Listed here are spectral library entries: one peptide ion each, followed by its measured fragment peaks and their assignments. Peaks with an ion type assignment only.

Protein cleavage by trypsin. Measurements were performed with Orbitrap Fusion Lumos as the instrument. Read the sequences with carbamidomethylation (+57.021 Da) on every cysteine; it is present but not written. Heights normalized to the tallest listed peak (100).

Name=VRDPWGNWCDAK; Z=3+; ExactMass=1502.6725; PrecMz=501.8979
Mass	abundance	Annotation
120.081	39	b2-NH3^2
129.102	100	y1-H2O
130.086	54	y1-NH3
147.112	86	y1
159.091	46	imm. W
218.149	21	y2
226.118	82	b4-NH3^2
239.149	14	b2-NH3
333.176	11	y3
371.203	33	b3
493.206	17	y4
679.285	13	y5
711.359	16	b6
833.321	14	y7-NH3
//
Probability correct: 0.99

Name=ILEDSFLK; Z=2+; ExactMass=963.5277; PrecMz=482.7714
Mass	abundance	Annotation
102.054	2	imm. E
120.081	13	imm. F
129.102	13	y1-H2O
130.086	6	y1-NH3
147.112	12	y1
199.180	69	a2
207.114	3	int(SF-CO)
215.139	3	int(LE-CO)
227.175	17	b2
235.108	4	int(SF)
242.186	4	y2-H2O
243.134	5	int(LE)
245.076	2	int(ED)
260.196	20	y2
314.096	9	int(EDS-H2O)
332.110	12	int(EDS)
350.134	4	int(DSF)
358.160	5	int(LED)
407.263	6	y3
463.219	4	int(DSFL)
479.176	8	int(EDSF)
494.296	23	y4
609.324	24	y5
705.339	2	b6
720.353	19	y6-H2O
738.365	100	y6
851.449	78	y7
//
Probability correct: 0.99

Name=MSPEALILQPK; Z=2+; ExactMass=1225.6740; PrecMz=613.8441
Mass	abundance	Annotation
101.071	4	imm. Q
104.053	8	imm. M
129.102	5	y1-H2O
147.113	6	y1
157.097	2	int(SP-CO)
185.092	4	int(SP)
191.085	20	a2
199.107	28	int(PE-CO)
219.079	11	b2
226.155	7	y2-H2O
227.102	37	int(PE)
227.175	5	int(LI)
242.149	4	int(LQ)
244.165	45	y2
298.140	30	int(PEA)
298.211	8	int(ALI)
314.134	4	int(SPE)
314.170	3	int(EAL)
354.213	8	y3-H2O
355.194	12	y3-NH3
372.223	10	y3
385.170	4	int(SPEA)
411.224	20	int(PEAL)
411.295	5	int(ALIL)
427.254	3	int(EALI)
485.307	19	y4
495.801	4	y9-H2O^2
524.308	15	int(PEALI)
598.391	29	y5
629.292	2	b6
637.389	8	int(PEALIL)
711.475	28	y6
782.512	58	y7
911.555	36	y8
1008.607	100	y9
1095.636	9	y10
//
Probability correct: 0.99

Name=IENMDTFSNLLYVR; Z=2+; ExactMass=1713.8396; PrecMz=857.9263
Mass	abundance	Annotation
175.119	26	y1
215.139	68	a2
243.133	84	b2
357.175	27	b3
605.306	88	y10-H2O^2
864.494	37	y7
1011.547	51	y8
1112.603	48	y9
1227.619	100	y10
1341.621	31	y11-NH3
1472.709	23	y12
//
Probability correct: 0.99

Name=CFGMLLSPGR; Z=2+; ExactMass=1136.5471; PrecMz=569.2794
Mass	abundance	Annotation
104.053	2	imm. M
120.081	11	imm. F
133.043	12	a1
155.080	1	int(PG)
175.119	5	y1
205.097	3	int(FG)
280.111	66	a2
302.152	3	int(GML)
308.106	15	b2
312.166	12	y3-NH3
329.192	15	y3
336.137	3	int(FGM)
347.118	1	b3-H2O
365.127	51	b3
399.197	3	y4-NH3
416.224	33	y4
449.223	2	int(FGML)
468.169	4	a4
496.168	5	b4
511.295	1	y5-H2O
529.308	41	y5
560.275	3	p-H2O^2
581.255	2	a5
609.250	1	b5
642.392	41	y6
773.432	18	y7
830.454	100	y8
977.523	12	y9
//
Probability correct: 0.99